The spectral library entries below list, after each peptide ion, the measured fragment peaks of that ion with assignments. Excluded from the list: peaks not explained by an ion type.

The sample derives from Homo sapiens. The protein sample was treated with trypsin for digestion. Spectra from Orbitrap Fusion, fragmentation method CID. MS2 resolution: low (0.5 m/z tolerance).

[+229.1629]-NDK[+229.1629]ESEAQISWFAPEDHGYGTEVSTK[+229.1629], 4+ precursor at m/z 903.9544
<peaks>
m/z: 376.36 Int.: 0.226 [y(1)]
m/z: 564.42 Int.: 0.373 [y(3)]
m/z: 663.54 Int.: 0.283 [y(4)]
m/z: 737.58 Int.: 0.507 [b(9) 2+]
m/z: 781.06 Int.: 0.701 [b(10) 2+]
m/z: 792.48 Int.: 0.302 [y(5)]
m/z: 825.04 Int.: 1.000 [y(13) 2+]
m/z: 834.25 Int.: 0.587 [b(18) 3+]
m/z: 860.67 Int.: 0.713 [y(14) 2+]
m/z: 874.11 Int.: 0.459 [b(11) 2+]
m/z: 876.43 Int.: 0.385 [y(6)-NH3]
m/z: 888.66 Int.: 0.757 [b(19) 3+]
m/z: 933.88 Int.: 0.392 [y(15) 2+]
m/z: 950.58 Int.: 0.340 [y(7)]
m/z: 951.52 Int.: 0.227 [y(7) isotope]
m/z: 982.96 Int.: 0.638 [b(13) 2+]
m/z: 1052.49 Int.: 0.379 [y(24) 3+]
m/z: 1070.68 Int.: 0.481 [y(17) 2+]
m/z: 1113.67 Int.: 0.253 [y(8)]
m/z: 1153.70 Int.: 0.555 [b(16) 2+]
m/z: 1170.68 Int.: 0.341 [y(9)]
</peaks>
Confidence: confident

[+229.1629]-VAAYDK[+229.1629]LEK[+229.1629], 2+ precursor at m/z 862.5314
<peaks>
m/z: 301.24 Int.: 0.097 [a(1)]
m/z: 329.26 Int.: 0.158 [b(1)]
m/z: 376.34 Int.: 0.223 [y(1)]
m/z: 471.31 Int.: 0.109 [b(3)]
m/z: 488.35 Int.: 0.933 [y(4) 2+ or y(2)-NH3]
m/z: 505.40 Int.: 0.163 [y(2)]
m/z: 606.49 Int.: 0.043 [a(4)]
m/z: 618.31 Int.: 0.081 [y(3)]
m/z: 627.59 Int.: 0.049 [y(6) 2+]
m/z: 634.33 Int.: 0.078 [b(4)]
m/z: 674.96 Int.: 0.200 [b(8) 2+]
m/z: 698.51 Int.: 0.288 [y(8) 2+]
m/z: 749.46 Int.: 0.896 [b(5)]
m/z: 750.39 Int.: 0.151 [b(5) isotope]
m/z: 853.77 Int.: 0.197 [precursor-H2O 2+]
m/z: 975.71 Int.: 1.000 [y(4)]
m/z: 976.77 Int.: 0.208 [y(4) isotope]
m/z: 1072.74 Int.: 0.037 [y(5)-H2O]
m/z: 1090.65 Int.: 0.170 [y(5)]
m/z: 1091.59 Int.: 0.055 [y(5) isotope]
m/z: 1106.71 Int.: 0.180 [b(6)]
m/z: 1107.78 Int.: 0.060 [b(6) isotope]
m/z: 1219.69 Int.: 0.071 [b(7)]
m/z: 1220.71 Int.: 0.045 [b(7) isotope]
m/z: 1253.82 Int.: 0.263 [y(6)]
m/z: 1254.81 Int.: 0.053 [y(6) isotope]
m/z: 1324.88 Int.: 0.210 [y(7)]
m/z: 1325.95 Int.: 0.059 [y(7) isotope]
m/z: 1348.79 Int.: 0.339 [b(8)]
m/z: 1349.80 Int.: 0.173 [b(8) isotope]
m/z: 1395.87 Int.: 0.298 [y(8)]
m/z: 1396.81 Int.: 0.188 [y(8) isotope]
</peaks>
Confidence: confident

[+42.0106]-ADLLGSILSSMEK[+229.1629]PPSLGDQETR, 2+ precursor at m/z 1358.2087
<peaks>
m/z: 455.30 Int.: 0.054 [b(4)]
m/z: 533.28 Int.: 0.156 [y(4)]
m/z: 581.27 Int.: 0.032 [b(6)-H2O]
m/z: 705.37 Int.: 0.066 [y(6)]
m/z: 818.39 Int.: 0.040 [y(7)]
m/z: 825.56 Int.: 0.038 [b(8)]
m/z: 905.50 Int.: 0.083 [y(8)]
m/z: 946.40 Int.: 0.109 [y(15) 2+]
m/z: 1081.60 Int.: 0.071 [y(10)-H2O]
m/z: 1082.53 Int.: 0.083 [y(10)-NH3]
m/z: 1099.57 Int.: 1.000 [y(10)]
m/z: 1100.61 Int.: 0.655 [y(10) isotope]
m/z: 1456.88 Int.: 0.101 [y(11)]
m/z: 1457.92 Int.: 0.089 [y(11) isotope]
m/z: 1617.01 Int.: 0.404 [b(13)]
m/z: 1713.92 Int.: 0.050 [b(14)]
m/z: 1715.04 Int.: 0.061 [b(14) isotope]
m/z: 1716.92 Int.: 0.041 [y(13)]
</peaks>
Confidence: confident